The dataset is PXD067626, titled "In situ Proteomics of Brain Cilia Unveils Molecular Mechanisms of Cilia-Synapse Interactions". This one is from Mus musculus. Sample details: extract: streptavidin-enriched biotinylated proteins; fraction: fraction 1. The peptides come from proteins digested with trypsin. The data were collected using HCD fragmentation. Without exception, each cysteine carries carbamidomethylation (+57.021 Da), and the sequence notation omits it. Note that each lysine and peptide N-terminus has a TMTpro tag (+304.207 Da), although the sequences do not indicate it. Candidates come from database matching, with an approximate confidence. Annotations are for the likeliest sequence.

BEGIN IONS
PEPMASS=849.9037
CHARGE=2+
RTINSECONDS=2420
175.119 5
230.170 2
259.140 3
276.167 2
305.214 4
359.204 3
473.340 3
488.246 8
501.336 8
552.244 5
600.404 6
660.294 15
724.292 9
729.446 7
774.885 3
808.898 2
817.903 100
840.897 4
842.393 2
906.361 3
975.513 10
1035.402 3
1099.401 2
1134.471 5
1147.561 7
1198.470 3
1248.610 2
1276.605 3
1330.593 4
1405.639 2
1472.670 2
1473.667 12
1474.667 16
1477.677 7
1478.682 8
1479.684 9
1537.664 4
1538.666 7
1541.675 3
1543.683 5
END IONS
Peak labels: 175.119: y1 +R, 276.167: y2 +T, 552.244: y4 +EM(+15.99), 724.292: y6 +GD, 1099.401: y9 +EMD, 1198.470: y10 +V, 501.336: b2 +PV, 600.404: b3 +V, 729.446: b4 +E, 975.513: b6 +MD, 1147.561: b8 +GD, 1276.605: b9 +E, 259.140: y2-NH3, 359.204: y3-CH4SO, 488.246: y4-CH4SO, 660.294: y6-CH4SO, 906.361: y8-CH4SO, 1035.402: y9-CH4SO, 1134.471: y10-CH4SO, 1405.639: b10-H2O, 473.340: a2, 1248.610: a9, 817.903: prec-CH4SO++, 840.897: prec-H2O++, 305.214: tag ion
Suggested sequence: PVVEMDGDEM(+15.99)TR [confident, 99%]
Elemental formula: C63[13C]7H116N16[15N]2O26S2
Calculated monoisotopic mass: 1697.7925 Da
Precursor error: +0.2 ppm
Share of listed intensity explained: 72%
Bond coverage: 8 of 11
Organism: Mus musculus
Stretches of unproven order: P1-V2, M5-D6, G7-D8